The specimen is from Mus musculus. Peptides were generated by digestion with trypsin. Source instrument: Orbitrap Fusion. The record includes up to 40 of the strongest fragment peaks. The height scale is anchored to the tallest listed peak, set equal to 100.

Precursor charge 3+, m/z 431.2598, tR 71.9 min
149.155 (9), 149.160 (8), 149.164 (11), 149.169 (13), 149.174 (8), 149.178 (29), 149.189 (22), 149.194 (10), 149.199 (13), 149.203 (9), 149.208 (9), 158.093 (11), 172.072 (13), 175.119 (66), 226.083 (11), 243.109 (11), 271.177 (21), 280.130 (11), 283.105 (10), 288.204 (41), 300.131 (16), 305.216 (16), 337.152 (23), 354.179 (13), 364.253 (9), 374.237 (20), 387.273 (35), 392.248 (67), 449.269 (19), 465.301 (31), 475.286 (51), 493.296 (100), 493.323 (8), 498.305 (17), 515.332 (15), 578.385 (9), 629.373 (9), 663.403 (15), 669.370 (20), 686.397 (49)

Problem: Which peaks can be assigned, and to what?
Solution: y1-NH3 at 158.093; int GN at 172.072; y1 at 175.119; int NQ at 243.109; y2-NH3 at 271.177; y2 at 288.204; int GNQ at 300.131; cleaved tag at 305.216; a1 at 364.253; y3 at 387.273; b1 at 392.248; a2 at 465.301; b2-H2O at 475.286; b2 at 493.296; y4-NH3 at 498.305; y4 at 515.332; a3 at 578.385; y5 at 629.373; b4 at 663.403; y6-NH3 at 669.370; y6 at 686.397

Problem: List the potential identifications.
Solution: [TMTpro]-STIGNQVIR
Est. probability: 99%
Runners-up: n/a

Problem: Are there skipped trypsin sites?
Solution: No missed sites.

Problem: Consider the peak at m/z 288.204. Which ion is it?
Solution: At m/z 288.204 the ion is y2, which denotes the last 2 residues (IR), charge 1+.